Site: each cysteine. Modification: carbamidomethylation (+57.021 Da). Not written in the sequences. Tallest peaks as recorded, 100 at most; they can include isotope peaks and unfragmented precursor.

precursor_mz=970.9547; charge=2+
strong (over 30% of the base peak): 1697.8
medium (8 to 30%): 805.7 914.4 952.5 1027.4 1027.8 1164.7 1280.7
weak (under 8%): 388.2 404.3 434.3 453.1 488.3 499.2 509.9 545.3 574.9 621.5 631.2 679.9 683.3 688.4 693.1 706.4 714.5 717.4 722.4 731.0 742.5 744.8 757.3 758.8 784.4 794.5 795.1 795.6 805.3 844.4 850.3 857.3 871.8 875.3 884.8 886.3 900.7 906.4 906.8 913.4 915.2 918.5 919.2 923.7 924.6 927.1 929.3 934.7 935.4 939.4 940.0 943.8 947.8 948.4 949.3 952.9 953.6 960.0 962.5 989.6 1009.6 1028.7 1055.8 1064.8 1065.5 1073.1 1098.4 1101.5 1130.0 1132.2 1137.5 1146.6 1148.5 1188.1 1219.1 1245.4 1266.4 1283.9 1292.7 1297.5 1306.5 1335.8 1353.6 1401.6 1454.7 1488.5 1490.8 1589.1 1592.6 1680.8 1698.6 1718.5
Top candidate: [+27.9949]-YFNPVGAHPSGQIGEDPK, 90%
Mods: formylation on the N-terminus
Formula: C87H125N23O28
Calculated mass: 1939.9064 Da
Protein match: UDP-glucose 4-epimerase (AB1Y20_008199, A0AB34IWI2)
Taxon: Prymnesium parvum
Annotated peaks: 488.3 = y4, 545.3 = y5, 1027.8 = y10, 1164.7 = y11, 1292.7 = y13, 453.1 = b3, 706.4 = b6, 914.4 = b8, 1098.4 = b10, 1697.8 = b16, 913.4 = y9-NH3, 1009.6 = y10-H2O, 1146.6 = y11-H2O, 688.4 = b6-H2O, 1137.5 = b11-H2O, 1680.8 = b16-NH3, 1028.7 = y10 M+1

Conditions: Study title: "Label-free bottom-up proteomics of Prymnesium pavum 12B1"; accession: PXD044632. Sample from Prymnesium parvum. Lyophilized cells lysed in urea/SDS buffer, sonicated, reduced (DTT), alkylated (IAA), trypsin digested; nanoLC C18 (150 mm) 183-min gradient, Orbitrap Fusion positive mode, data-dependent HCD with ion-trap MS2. The sample: strain: 12B1; material: lyophilized cell pellet; extract: tryptic peptides (urea/SDS lysate). Proteolytic enzyme: trypsin. Measured on Orbitrap Fusion (CID). Fragment tolerance: 0.5 m/z.